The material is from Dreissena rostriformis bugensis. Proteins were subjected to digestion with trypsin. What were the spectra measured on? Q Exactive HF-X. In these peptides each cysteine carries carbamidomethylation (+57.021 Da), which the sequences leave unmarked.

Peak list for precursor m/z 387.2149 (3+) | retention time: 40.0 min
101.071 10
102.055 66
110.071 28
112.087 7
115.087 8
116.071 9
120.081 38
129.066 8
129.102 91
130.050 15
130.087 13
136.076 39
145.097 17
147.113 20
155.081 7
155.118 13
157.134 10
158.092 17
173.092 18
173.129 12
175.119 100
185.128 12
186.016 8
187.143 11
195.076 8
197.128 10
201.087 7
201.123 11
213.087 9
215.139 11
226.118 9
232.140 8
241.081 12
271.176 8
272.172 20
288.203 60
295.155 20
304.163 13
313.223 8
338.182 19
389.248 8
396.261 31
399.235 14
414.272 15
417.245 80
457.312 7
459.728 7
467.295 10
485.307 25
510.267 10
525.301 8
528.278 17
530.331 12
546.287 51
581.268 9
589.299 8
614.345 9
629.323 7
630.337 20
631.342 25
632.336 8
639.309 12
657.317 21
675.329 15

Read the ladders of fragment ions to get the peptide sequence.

The precursor m/z of 387.2149 at charge 3+ translates to a neutral mass of 1158.623 Da.

In the y series, reading runs from the C-terminus and begins at water plus a proton (19.018):
y1 175.119: +156.101 = R
y2 288.203: +113.084 = L/I
y3 417.245: +129.042 = E
y4 546.287: +129.042 = E
y5 675.329: +129.042 = E
The whole peptide (MH+) lies 484.30 above the last y ion, matching a gap, not read here

b series, read from the N-terminus, starting from a proton (1.007):
b ion 313.223: +312.216 = tentatively R + R
b ion 414.272: +101.049 = T
b ion 485.307: +71.035 = A
b ion 614.345: +129.038 = E

What the steps support is [312.216]TAEEELR; they leave the rest open. Leu and Ile weigh the same, so both are written L.

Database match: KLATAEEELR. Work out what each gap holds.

312.216: KLA, 312.216 by calculation
Its calculated mass is 1158.624 Da, and the precursor gives 1158.623.

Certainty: 0.99
Peak annotations:
  102.055 immonium E
  112.087 immonium R-NH3
  158.092 y1-NH3
  175.119 y1
  271.176 y2-NH3
  288.203 y2
  313.223 b3
  396.261 b4-H2O
  399.235 y3-H2O
  414.272 b4
  417.245 y3
  457.312 a5
  459.728 y8 2+
  467.295 b5-H2O
  485.307 b5
  528.278 y4-H2O
  546.287 y4
  614.345 b6
  657.317 y5-H2O
  675.329 y5